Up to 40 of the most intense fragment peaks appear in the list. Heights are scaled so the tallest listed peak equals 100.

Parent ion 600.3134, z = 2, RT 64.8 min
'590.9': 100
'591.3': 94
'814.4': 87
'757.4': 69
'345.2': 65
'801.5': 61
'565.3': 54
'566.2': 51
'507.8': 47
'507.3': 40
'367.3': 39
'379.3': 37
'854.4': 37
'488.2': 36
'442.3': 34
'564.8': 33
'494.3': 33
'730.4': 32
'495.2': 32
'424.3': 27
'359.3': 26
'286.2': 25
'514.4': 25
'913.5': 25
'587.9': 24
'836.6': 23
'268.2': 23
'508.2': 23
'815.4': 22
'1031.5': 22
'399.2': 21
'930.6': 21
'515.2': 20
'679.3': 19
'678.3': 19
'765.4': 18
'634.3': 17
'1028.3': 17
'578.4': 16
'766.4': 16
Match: APTEAELEAIR (prob. 99%)
Chemical formula: C51H86N14O19
Theoretical neutral mass: 1198.6194 Da
Error: -5.9 ppm
Backbone bonds with an ion: 7 of 10
From protein: Ubiquitin carboxyl-terminal hydrolase (AB1Y20_001974, A0AB34J9S7)
Residues: 2-12
Organism: Prymnesium parvum
Order taken from the database: E6-L7, A9-R11
Interpreted peaks:
| m/z | ion |
|---|---|
| 359.3 | y3 |
| 399.2 | b4 |
| 488.2 | y4 |
| 565.3 | y10^2 |
| 591.3 | parent-H2O^2 |
| 730.4 | y6 |
| 801.5 | y7 |
| 913.5 | y8-NH3 |
| 930.6 | y8 |
| 1031.5 | y9 |

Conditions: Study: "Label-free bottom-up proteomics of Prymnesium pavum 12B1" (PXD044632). The biological source of the sample is Prymnesium parvum. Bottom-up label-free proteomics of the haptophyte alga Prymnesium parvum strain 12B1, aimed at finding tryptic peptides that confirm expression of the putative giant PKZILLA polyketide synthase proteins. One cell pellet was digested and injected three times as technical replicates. Lyophilized cells lysed in urea/SDS buffer, sonicated, reduced (DTT), alkylated (IAA), trypsin digested; nanoLC C18 (150 mm) 183-min gradient, Orbitrap Fusion positive mode, data-dependent HCD with ion-trap MS2. The sample: strain: 12B1; material: lyophilized cell pellet; extract: tryptic peptides (urea/SDS lysate). Cleavage enzyme: trypsin. Fragmentation was carried out by CID, with Orbitrap Fusion as the instrument. Fragment tolerance: 0.5 m/z.